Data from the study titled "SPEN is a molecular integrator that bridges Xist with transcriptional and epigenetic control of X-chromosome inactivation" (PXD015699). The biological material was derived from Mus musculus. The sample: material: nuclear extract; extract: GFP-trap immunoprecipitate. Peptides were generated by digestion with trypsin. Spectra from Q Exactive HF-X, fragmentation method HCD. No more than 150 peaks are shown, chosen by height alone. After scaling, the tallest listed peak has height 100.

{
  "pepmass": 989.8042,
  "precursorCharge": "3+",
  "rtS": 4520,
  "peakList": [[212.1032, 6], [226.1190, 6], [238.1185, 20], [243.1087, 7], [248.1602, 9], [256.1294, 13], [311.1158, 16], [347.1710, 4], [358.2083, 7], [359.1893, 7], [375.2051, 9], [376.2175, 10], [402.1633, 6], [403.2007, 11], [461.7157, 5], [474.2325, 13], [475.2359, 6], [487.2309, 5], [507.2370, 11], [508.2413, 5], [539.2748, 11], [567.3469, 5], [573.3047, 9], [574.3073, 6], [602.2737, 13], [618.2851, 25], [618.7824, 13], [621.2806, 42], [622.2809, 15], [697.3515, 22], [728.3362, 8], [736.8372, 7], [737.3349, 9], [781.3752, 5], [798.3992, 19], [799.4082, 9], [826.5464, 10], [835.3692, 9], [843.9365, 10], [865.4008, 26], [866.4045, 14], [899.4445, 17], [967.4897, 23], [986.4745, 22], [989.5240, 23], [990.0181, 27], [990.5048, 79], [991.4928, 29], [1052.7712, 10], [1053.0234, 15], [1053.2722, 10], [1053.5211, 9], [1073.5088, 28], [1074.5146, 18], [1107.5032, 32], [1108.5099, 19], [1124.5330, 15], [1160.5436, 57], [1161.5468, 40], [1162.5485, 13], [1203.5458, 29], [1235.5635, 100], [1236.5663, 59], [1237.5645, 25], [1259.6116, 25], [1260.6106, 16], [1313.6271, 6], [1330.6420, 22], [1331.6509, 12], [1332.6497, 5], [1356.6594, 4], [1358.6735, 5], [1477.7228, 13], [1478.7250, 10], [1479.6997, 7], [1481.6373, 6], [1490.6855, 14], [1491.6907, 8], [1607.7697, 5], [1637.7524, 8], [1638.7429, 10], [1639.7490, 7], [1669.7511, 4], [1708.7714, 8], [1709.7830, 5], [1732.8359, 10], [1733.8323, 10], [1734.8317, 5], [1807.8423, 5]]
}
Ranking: {"(ac)-MHPVNPFGGQQPSAFAVSSSTTGTYQTK": "99%"}
Molecular formula: C130H195N35O43S
Share of listed intensity explained: 72%
Bond coverage: 18 of 27
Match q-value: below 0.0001
Protein match: Germinal-center associated nuclear protein (Mcm3ap, Q9WUU9)
Species: Mus musculus
Measured neutral mass: 2966.391 Da
Residues whose order the peaks leave open: M1-H2, P3-V4, P6-F7, G9-Q10, P12-A14, G23-Y25, T27-K28
Fragment annotation:
internal NP 212.1032
internal QP 226.1190
internal PSA-H2O 238.1185
internal GGQ 243.1087
y2 248.1602
internal PSA 256.1294
b2 311.1158
y3-H2O 358.2083
y3-NH3 359.1893
y3 376.2175
b8^2 461.7157
internal PSAFA 474.2325
internal PSAFA M+1 475.2359
internal PFGGQ 487.2309
b4 507.2370
b4 M+1 508.2413
internal PSAFAV 573.3047
internal PSAFAV M+1 574.3073
b11^2 618.2851
b11^2 M+1 618.7824
b5 621.2806
b5 M+1 622.2809
y6 697.3515
b14-H2O^2 736.8372
b14-NH3^2 737.3349
y7-NH3 781.3752
y7 798.3992
y7 M+1 799.4082
b7 865.4008
b7 M+1 866.4045
y8 899.4445
y9 986.4745
y10 1073.5088
y10 M+1 1074.5146
b10 1107.5032
b10 M+1 1108.5099
y11 1160.5436
y11 M+1 1161.5468
y11 M+2 1162.5485
b11 1235.5635
b11 M+1 1236.5663
b11 M+2 1237.5645
y12 1259.6116
y12 M+1 1260.6106
y13-NH3 1313.6271
y13 1330.6420
y13 M+1 1331.6509
y13 M+2 1332.6497
y14 1477.7228
y14 M+1 1478.7250
b14 1490.6855
b14 M+1 1491.6907
b15 1637.7524
b15 M+1 1638.7429
b15 M+2 1639.7490
b16 1708.7714
b16 M+1 1709.7830
y17 1732.8359
y17 M+1 1733.8323
y17 M+2 1734.8317
b17 1807.8423